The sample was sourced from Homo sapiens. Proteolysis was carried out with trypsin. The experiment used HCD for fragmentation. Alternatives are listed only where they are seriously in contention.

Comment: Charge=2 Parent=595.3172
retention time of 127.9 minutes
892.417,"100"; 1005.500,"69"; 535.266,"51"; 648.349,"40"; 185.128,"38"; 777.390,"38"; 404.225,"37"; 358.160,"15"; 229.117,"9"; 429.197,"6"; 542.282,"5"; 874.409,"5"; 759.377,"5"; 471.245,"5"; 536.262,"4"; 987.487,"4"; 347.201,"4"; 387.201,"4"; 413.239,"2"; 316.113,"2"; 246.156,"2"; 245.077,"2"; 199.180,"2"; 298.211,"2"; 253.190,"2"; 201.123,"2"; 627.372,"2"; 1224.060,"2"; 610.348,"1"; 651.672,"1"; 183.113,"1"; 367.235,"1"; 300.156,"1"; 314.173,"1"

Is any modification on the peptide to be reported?
Yes, report deamidation on Q5.

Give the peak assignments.
y2 246.156; y3 347.201; y4 404.225; y5 535.266; y6 648.349; y7 777.390; y8 892.417; y9 1005.500; b2 185.128; b3 298.211; b4 413.239; b5 542.282; y4-NH3 387.201; y7-H2O 759.377; y8-H2O 874.409; y9-H2O 987.487; internal-LD-CO 201.123; internal-LD 229.117; internal-DQ(deam) 245.077; internal-LDQ(deam) 358.160; internal-LLDQ(deam) 471.245

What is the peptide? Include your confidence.
1) ALLDQ(deam)LMGTAR	secure

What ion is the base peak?
m/z 892.417 is identified as y8, representing the last 8 residues (DQLMGTAR), charge 1+.

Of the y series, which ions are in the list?
y2, y3, y4, y5, y6, y7, y8 and y9.